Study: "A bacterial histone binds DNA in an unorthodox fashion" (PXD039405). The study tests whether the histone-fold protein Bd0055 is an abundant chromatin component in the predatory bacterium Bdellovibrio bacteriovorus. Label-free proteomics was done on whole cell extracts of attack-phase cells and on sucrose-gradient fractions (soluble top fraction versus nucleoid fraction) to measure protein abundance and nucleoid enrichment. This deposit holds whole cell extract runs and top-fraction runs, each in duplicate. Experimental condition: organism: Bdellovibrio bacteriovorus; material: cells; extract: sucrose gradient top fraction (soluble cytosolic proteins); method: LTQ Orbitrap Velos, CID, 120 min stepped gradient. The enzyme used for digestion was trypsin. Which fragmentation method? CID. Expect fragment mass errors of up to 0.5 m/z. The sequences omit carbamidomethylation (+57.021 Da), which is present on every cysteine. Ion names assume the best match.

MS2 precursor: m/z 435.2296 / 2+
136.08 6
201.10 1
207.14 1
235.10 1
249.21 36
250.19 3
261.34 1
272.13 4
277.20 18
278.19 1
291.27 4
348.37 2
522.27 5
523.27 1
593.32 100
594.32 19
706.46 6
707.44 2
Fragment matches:
- y5, 522.27
- y6, 593.32
- b2, 277.20
- a2, 249.21
- y5 iso1, 523.27
- y6 iso1, 594.32
Suggested sequence: YLANFGGK
Estimated confidence: confident
Mods: none; Calculated mass: 868.4443 Da; Intensity explained: 85%; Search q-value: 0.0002; Residues the ladder does not order: Y1-L2, N4-K8